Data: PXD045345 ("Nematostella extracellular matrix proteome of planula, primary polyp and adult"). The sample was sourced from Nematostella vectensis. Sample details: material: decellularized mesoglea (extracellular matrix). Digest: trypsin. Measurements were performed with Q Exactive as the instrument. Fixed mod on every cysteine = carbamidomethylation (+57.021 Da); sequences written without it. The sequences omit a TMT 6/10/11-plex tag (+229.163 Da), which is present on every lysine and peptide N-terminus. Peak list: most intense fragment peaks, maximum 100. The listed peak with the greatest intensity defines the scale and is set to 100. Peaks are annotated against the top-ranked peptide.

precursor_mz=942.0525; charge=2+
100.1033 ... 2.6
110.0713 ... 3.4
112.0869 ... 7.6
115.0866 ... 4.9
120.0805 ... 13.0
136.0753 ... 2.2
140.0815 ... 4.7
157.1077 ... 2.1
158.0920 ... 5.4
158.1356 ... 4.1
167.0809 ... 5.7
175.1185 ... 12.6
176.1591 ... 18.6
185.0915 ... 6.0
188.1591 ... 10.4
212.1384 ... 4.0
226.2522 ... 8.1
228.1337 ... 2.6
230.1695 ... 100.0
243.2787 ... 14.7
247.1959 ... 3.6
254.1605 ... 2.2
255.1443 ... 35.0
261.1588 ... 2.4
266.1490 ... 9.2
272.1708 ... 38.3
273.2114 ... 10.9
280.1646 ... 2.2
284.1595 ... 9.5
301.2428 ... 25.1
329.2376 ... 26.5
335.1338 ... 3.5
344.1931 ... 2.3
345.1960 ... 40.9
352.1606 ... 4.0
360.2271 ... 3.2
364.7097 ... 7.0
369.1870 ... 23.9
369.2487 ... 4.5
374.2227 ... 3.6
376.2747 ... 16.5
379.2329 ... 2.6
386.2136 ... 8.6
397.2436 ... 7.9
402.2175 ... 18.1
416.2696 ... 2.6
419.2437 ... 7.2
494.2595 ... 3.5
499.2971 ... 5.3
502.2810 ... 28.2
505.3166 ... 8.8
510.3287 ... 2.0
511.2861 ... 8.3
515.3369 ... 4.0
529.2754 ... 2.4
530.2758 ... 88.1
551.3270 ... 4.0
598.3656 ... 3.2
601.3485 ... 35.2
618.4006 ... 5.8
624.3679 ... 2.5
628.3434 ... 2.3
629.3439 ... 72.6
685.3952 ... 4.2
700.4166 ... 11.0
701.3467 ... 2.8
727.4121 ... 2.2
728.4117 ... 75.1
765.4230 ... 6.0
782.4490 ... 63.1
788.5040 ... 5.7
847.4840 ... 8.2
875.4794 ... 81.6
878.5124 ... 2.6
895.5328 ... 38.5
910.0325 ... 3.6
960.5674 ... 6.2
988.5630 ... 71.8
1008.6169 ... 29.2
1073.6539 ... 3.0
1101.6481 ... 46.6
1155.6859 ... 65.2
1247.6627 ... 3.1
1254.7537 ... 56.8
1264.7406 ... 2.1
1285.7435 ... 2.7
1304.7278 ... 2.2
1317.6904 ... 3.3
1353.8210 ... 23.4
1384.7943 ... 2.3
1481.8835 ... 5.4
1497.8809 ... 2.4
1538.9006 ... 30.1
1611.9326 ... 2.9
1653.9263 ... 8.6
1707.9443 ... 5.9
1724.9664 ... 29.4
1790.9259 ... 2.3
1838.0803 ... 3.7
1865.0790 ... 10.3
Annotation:
ion	m/z
immonium R-NH3	112.0869
immonium F	120.0805
y1-H2O	157.1077
y1-NH3	158.0920
internal PS-H2O	167.0809
y1	175.1185
internal PS	185.0915
internal QV	228.1337
intact tag	230.1695
y2-H2O	254.1605
y2-NH3	255.1443
internal FI	261.1588
internal PSV-H2O	266.1490
y2	272.1708
internal PSV	284.1595
b1	345.1960
internal VFI	360.2271
y3-NH3	369.1870
a2	374.2227
y3	386.2136
internal LPSV	397.2436
b2	402.2175
y4	499.2971
a3	502.2810
internal PSVIN	511.2861
b3	530.2758
y5	598.3656
a4	601.3485
b4	629.3439
y6	685.3952
a5	700.4166
b5	728.4117
y7-NH3	765.4230
y7	782.4490
a6	847.4840
b6	875.4794
y8-NH3	878.5124
y8	895.5328
a7	960.5674
b7	988.5630
y9	1008.6169
a8	1073.6539
b8	1101.6481
y10	1155.6859
y11	1254.7537
y12	1353.8210
b11	1384.7943
y13	1481.8835
b12	1497.8809
y14	1538.9006
b13	1611.9326
Best match: DGQVVFILPSVINPR (confidence 99%)
Explained intensity: 79% | Bond coverage: 14 of 14 | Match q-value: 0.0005